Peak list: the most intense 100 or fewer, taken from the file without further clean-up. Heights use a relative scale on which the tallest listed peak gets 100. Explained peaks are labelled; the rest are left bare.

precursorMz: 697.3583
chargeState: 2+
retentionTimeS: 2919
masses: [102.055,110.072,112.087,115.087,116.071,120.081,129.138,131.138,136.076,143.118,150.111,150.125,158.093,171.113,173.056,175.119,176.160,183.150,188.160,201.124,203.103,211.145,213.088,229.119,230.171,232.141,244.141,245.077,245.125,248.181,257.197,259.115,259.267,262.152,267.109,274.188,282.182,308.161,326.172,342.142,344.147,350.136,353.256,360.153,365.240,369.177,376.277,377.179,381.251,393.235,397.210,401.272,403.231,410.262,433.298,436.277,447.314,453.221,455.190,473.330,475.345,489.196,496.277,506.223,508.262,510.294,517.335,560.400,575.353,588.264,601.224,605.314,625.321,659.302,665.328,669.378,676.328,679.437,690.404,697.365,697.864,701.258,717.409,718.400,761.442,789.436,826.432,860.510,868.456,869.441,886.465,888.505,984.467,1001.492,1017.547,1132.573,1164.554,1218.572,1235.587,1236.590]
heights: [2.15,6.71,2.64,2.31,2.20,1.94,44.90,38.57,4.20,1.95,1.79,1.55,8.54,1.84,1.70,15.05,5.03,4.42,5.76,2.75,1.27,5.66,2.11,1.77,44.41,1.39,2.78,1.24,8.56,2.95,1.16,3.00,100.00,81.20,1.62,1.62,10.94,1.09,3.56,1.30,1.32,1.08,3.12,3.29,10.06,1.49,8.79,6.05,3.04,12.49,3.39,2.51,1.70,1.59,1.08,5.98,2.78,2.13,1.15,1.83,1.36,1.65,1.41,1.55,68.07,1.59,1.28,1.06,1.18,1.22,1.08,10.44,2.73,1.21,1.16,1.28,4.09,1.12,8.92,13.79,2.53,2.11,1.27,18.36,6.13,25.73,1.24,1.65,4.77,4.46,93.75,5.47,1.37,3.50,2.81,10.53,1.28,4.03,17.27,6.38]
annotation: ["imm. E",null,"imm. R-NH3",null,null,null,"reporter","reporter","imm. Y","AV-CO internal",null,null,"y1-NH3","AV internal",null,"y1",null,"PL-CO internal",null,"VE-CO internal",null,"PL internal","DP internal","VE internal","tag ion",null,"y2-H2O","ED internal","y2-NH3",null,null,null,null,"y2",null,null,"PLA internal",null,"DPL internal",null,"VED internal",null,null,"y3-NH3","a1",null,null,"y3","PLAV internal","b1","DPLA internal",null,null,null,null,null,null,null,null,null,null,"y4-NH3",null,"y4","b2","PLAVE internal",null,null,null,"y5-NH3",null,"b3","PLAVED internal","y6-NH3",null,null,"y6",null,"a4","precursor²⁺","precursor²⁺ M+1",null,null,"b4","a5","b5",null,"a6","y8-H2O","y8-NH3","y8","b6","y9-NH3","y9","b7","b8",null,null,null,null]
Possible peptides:
* [TMT6plex]-YDPLAVEDSR - secure, 99%
Mods: a TMT 6/10/11-plex tag on the N-terminus
Chemical formula: C58[13C]4H97N14[15N]O21
Theoretical neutral mass: 1392.7088 Da
Precursor mass error: -4.8 ppm
Bonds covered: 9 of 9
From protein: Polyamine aminopropyltransferase (speE, P70998)
Protein positions: 238-247
Protein's organism: Bacillus subtilis

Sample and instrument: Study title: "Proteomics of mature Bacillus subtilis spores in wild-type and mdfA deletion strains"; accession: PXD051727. The sample derives from Bacillus subtilis PY79. Conditions of this sample: strain: PY79; material: mature spores; extract: high pH reversed-phase peptide fraction; fraction: 1. Protein cleavage by trypsin. Instrument = Orbitrap Fusion.